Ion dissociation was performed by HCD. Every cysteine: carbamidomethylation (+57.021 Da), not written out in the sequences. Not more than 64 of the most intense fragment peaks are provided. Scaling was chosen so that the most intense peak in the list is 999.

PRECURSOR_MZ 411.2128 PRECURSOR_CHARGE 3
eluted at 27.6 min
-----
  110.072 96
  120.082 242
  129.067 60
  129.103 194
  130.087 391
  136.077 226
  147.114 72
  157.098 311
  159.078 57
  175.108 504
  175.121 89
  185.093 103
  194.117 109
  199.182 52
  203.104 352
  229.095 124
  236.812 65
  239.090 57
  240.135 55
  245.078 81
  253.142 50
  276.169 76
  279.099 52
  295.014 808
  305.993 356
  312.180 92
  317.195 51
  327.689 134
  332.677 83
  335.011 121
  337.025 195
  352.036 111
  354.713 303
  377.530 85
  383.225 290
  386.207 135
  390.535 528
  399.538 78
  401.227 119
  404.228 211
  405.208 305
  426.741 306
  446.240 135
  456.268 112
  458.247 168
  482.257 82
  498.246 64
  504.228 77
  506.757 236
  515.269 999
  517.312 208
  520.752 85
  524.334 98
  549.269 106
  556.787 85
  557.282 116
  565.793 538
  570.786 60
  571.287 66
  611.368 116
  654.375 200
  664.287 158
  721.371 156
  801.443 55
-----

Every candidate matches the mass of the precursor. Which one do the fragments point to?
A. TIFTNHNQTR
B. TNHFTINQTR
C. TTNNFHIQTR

C, which is TTNNFHIQTR. How many b and y ions does each candidate match? 4 for A, 4 for B and 12 for C.

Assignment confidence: confident, 99%
Assignments: 175.121 is y1, 276.169 is y2, 404.228 is y3, 517.312 is y4, 654.375 is y5, 327.689 is y5^2, 801.443 is y6, 401.227 is y6^2, 458.247 is y7^2, 515.269 is y8^2, 565.793 is y9^2, 377.530 is y9^3, 203.104 is b2, 506.757 is y8-17^2, 556.787 is y9-18^2, 557.282 is y9-17^2, 185.093 is b2-18, 520.752 is b9-17^2, 175.108 is a2, 405.208 is parent-18^3, 229.095 is int. NN, 110.072 is immonium H, 120.082 is immonium F